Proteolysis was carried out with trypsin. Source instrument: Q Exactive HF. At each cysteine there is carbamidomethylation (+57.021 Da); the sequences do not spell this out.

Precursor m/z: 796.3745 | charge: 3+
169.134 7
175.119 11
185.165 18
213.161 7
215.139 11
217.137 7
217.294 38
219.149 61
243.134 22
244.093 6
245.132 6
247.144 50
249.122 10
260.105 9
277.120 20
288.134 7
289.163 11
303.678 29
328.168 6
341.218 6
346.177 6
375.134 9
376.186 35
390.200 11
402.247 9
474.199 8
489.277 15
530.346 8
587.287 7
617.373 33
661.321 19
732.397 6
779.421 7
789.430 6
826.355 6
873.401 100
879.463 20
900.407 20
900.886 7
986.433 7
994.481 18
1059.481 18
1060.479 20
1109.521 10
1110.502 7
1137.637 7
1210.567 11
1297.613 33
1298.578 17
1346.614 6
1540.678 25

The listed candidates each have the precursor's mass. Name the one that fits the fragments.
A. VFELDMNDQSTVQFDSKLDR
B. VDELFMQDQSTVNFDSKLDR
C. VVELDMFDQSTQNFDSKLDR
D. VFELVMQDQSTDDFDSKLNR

Choice D, VFELVMQDQSTDDFDSKLNR.

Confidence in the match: confident
Marked peaks:
ion	m/z
y1 +R	175.12
y2 +N	289.16
y3 +L	402.25
y4 +K	530.35
y5 +S	617.37
y6 +D	732.40
y7 +F	879.46
y8 +D	994.48
y9 +D	1109.52
y10 +T	1210.57
y11 +S	1297.61
y13 +DQ	1540.68
y15^2 +MQ	900.41
b2 +VF	247.14
b3 +E	376.19
b4 +L	489.28
y14-17^2	826.36
a2	219.15
int. LV-28	185.17
int. LV	213.16
int. EL-28	215.14
int. EL	243.13
int. QD	244.09
int. FE-28	249.12
int. MQ	260.11
int. FE	277.12
int. MQD	375.13
int. FEL	390.20
int. VMQD	474.20